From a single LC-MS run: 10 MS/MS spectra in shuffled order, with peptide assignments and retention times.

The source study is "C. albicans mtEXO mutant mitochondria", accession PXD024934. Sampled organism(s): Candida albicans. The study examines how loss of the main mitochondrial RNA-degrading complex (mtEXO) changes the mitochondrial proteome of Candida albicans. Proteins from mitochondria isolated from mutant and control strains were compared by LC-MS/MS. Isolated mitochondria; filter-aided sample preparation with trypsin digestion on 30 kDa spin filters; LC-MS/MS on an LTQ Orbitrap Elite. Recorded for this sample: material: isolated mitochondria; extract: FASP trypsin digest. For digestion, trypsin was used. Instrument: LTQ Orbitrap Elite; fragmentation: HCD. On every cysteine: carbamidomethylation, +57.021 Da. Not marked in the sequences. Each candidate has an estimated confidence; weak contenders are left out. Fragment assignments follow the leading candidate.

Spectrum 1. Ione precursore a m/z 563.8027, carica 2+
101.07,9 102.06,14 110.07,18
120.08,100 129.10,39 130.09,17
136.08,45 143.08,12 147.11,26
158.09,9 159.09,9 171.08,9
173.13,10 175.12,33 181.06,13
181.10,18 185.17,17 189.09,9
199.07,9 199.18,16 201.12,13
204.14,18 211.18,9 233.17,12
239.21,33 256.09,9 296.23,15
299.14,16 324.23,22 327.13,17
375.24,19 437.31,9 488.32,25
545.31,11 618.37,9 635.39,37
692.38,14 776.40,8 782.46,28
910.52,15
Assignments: 175.12 [y1 +R], 375.24 [y3 +SI], 488.32 [y4 +L], 635.39 [y5 +F], 782.46 [y6 +F], 910.52 [y8 +GA], 158.09 [y1-NH3], 618.37 [y5-NH3], 199.07 [b2-H2O], 256.09 [b3-H2O], 327.13 [b4-H2O], 102.06 [a1], 189.09 [a2], 173.13 [internal LS-CO], 201.12 [internal LS], 120.08 [imm F]
Sequence: ESGAFFLSIR
Confidence: very strong
Also possible: none found
Elution time: 114.6 minutes

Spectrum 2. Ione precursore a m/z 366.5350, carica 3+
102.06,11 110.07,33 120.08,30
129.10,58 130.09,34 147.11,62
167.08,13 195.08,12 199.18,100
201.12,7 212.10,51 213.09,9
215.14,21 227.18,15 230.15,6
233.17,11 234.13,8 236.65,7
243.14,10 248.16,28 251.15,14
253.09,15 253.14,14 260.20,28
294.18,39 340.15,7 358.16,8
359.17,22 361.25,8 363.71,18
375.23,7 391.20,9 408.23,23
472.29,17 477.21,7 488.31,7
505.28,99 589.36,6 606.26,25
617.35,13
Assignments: 147.11 [y1 +K], 248.16 [y2 +T], 361.25 [y3 +L], 589.36 [y5 +DL], 363.71 [y6^2+ +H], 129.10 [y1-H2O], 130.09 [y1-NH3], 230.15 [y2-H2O], 606.26 [b5-H2O], 102.06 [a1], 110.07 [imm H]
Sequence: EELHDLLTK
Confidence: very strong
Also possible: none found
Elution time: 58.7 minutes

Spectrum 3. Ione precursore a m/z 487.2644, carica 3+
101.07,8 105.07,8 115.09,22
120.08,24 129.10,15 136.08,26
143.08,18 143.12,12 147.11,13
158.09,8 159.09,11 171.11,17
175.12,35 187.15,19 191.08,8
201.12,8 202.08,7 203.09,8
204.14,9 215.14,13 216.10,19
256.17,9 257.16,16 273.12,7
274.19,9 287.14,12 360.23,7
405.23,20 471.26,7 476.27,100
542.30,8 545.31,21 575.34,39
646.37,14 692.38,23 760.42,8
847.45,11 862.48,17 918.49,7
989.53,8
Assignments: 175.12 [y1 +R], 274.19 [y2 +V], 405.23 [y3 +M], 476.27 [y4 +A], 575.34 [y5 +V], 646.37 [y6 +A], 760.42 [y7 +N], 847.45 [y8 +S], 918.49 [y9 +A], 989.53 [y10 +A], 143.08 [b2 +AA], 256.17 [b3 +I], 471.26 [b5 +SQ], 542.30 [b6 +A], 158.09 [y1-NH3], 257.16 [y2-NH3], 115.09 [a2], 143.12 [internal AV-CO], 171.11 [internal AV], 201.12 [internal IS], 202.08 [internal SN], 203.09 [internal AM], 216.10 [internal SQ], 273.12 [internal ASN], 287.14 [internal SQA], 101.07 [imm Q]
Sequence: AAISQAASNAVAMVR
Confidence: very strong
Also possible: none found
Elution time: 85.5 minutes

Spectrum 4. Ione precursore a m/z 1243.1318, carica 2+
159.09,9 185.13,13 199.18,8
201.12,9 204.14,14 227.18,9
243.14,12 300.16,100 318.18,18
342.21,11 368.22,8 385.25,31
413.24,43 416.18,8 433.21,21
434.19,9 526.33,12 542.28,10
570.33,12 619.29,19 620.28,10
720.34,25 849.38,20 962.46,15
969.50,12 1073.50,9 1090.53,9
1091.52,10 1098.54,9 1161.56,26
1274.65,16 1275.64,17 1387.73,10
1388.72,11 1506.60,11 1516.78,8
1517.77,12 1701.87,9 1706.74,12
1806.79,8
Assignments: 204.14 [y2 +GK], 318.18 [y3 +N], 433.21 [y4 +D], 619.29 [y5 +W], 720.34 [y6 +T], 849.38 [y7 +E], 962.46 [y8 +I], 1090.53 [y9 +Q], 1161.56 [y10 +A], 1274.65 [y11 +L], 1387.73 [y12 +L], 1516.78 [y13 +E], 1701.87 [y15 +NA], 185.13 [b2 +LA], 300.16 [b3 +D], 413.24 [b4 +L], 526.33 [b5 +I], 969.50 [b9], 1098.54 [b10 +E], 416.18 [y4-NH3], 1073.50 [y9-NH3], 385.25 [a4], 199.18 [internal LI-CO], 227.18 [internal LI], 243.14 [internal IE], 342.21 [internal DLI], 159.09 [imm W], 1275.64 [y11 M+1], 1517.77 [y13 M+1]
Sequence: LADLIEENAELLAQIETWDNGK
Confidence: very strong
Also possible: none found
Elution time: 172.4 minutes

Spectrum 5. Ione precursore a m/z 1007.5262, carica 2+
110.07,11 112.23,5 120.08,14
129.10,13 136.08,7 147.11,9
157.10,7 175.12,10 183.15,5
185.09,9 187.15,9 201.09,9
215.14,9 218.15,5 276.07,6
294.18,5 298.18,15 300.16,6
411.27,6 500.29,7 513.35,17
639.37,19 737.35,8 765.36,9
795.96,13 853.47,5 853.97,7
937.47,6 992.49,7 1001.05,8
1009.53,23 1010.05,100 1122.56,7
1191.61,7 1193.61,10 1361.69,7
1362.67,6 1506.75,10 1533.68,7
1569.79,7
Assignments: 147.11 [y1 +K], 294.18 [y2 +F], 765.36 [y6], 992.49 [y8 +NI], 1361.69 [y11 +LQQ], 185.09 [b2 +SP], 298.18 [b3 +I], 411.27 [b4 +L], 129.10 [y1-H2O], 157.10 [a2], 120.08 [imm F]
Sequence: SPILNQLQQNINDNQFK
Confidence: very strong
Also possible: none found
Elution time: 108.9 minutes

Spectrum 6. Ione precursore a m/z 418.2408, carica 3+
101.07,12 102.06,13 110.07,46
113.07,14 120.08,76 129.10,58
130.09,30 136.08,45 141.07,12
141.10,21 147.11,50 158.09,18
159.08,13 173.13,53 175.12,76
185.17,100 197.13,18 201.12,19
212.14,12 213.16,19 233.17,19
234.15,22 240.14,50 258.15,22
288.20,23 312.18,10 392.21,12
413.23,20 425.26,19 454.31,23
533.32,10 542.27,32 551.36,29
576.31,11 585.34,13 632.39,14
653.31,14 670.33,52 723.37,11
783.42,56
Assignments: 175.12 [y1 +R], 312.18 [y2 +H], 413.23 [y3 +T], 542.27 [y4 +E], 670.33 [y5 +Q], 783.42 [y6 +L], 392.21 [y6^2+], 213.16 [b2 +LV], 158.09 [y1-NH3], 653.31 [y5-NH3], 185.17 [a2], 240.14 [internal VGT-H2O], 258.15 [internal VGT], 101.07 [imm Q], 102.06 [imm E], 110.07 [imm H]
Sequence: LVGTVLQETHR
Confidence: very strong
Also possible: none found
Elution time: 45.6 minutes

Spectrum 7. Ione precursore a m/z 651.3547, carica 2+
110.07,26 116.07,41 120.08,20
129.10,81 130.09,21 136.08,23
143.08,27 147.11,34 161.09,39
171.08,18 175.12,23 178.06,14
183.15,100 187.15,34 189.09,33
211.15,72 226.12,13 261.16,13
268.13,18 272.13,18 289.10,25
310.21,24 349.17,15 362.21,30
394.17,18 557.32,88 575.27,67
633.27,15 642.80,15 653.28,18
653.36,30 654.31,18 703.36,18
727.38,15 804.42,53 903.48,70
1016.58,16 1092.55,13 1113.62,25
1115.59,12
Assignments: 147.11 [y1 +K], 349.17 [y3 +SD], 575.27 [y5 +PE], 703.36 [y6 +K], 804.42 [y7 +T], 903.48 [y8 +V], 1016.58 [y9 +I], 1113.62 [y10 +P], 557.32 [y10^2+], 189.09 [b2 +ST], 129.10 [y1-H2O], 130.09 [y1-NH3], 171.08 [b2-H2O], 268.13 [b3-H2O], 161.09 [a2], 183.15 [internal PI-CO], 211.15 [internal PI], 310.21 [internal PIV]
Sequence: STPIVTKPESDK
Confidence: very strong
Also possible: none found
Elution time: 25.1 minutes

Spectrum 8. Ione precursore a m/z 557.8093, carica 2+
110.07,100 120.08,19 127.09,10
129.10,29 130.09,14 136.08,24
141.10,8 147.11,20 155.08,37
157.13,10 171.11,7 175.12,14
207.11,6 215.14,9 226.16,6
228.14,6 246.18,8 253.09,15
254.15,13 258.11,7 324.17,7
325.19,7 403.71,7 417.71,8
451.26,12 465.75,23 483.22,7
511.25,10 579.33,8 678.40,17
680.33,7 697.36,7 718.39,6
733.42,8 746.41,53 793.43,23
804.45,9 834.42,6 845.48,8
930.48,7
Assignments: 175.12 [y1 +R], 579.33 [y5], 678.40 [y6 +V], 793.43 [y7 +D], 930.48 [y8 +H], 465.75 [y8^2+], 157.13 [a2], 110.07 [imm H], 120.08 [imm F]
Sequence: AIHDVSVFAR
Confidence: very strong
Also possible: none found
Elution time: 50.9 minutes

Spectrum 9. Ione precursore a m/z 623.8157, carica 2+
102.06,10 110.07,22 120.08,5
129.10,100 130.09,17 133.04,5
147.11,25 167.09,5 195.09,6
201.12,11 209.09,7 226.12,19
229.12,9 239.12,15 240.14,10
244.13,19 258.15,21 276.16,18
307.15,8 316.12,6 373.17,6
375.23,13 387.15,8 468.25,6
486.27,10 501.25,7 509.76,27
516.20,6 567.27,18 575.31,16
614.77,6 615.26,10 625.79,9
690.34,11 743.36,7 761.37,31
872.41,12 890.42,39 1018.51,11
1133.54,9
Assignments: 147.11 [y1 +K], 276.16 [y2 +E], 375.23 [y3 +V], 575.31 [y5 +AE], 690.34 [y6 +D], 761.37 [y7 +A], 890.42 [y8 +E], 1018.51 [y9 +K], 509.76 [y9^2+], 1133.54 [y10 +D], 567.27 [y10^2+], 229.12 [b2 +ID], 743.36 [b7], 872.41 [b8 +E], 129.10 [y1-H2O], 130.09 [y1-NH3], 258.15 [y2-H2O], 501.25 [y9-NH3^2+], 468.25 [b4-H2O], 201.12 [a2], 244.13 [internal DK], 316.12 [internal EAD], 373.17 [internal DKE], 387.15 [internal EADA], 102.06 [imm E]
Sequence: IDKEADAEVEK
Confidence: very strong
Also possible: none found
Elution time: 22.5 minutes

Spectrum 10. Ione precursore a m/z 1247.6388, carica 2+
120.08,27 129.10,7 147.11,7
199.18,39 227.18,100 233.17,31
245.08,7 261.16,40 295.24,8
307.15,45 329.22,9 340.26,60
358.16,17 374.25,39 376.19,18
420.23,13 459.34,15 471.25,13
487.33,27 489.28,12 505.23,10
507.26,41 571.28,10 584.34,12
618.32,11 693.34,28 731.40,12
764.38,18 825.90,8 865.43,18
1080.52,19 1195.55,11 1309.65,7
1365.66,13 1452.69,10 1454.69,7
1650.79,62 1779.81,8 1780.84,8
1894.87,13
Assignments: 147.11 [y1 +K], 307.15 [y2 +C], 420.23 [y3 +I], 507.26 [y4 +S], 693.34 [y5 +W], 764.38 [y6 +A], 865.43 [y7 +T], 1080.52 [y9 +SQ], 1195.55 [y10 +D], 1365.66 [y12 +GL], 1452.69 [y13 +S], 1650.79 [y15 +PT], 825.90 [y15^2+], 1894.87 [y17 +DE], 227.18 [b2 +LL], 340.26 [b3 +L], 487.33 [b4 +F], 129.10 [y1-H2O], 199.18 [a2], 459.34 [a4], 233.17 [internal LF-CO], 245.08 [internal DE], 261.16 [internal LF], 358.16 [internal LDE], 374.25 [internal LLF], 376.19 [internal FLD], 489.28 [internal LFLD], 505.23 [internal FLDE], 571.28 [internal PTSGLD], 120.08 [imm F]
Sequence: LLLFLDEPTSGLDSQTAWSICK
Confidence: very strong
Also possible: none found
Elution time: 156.8 minutes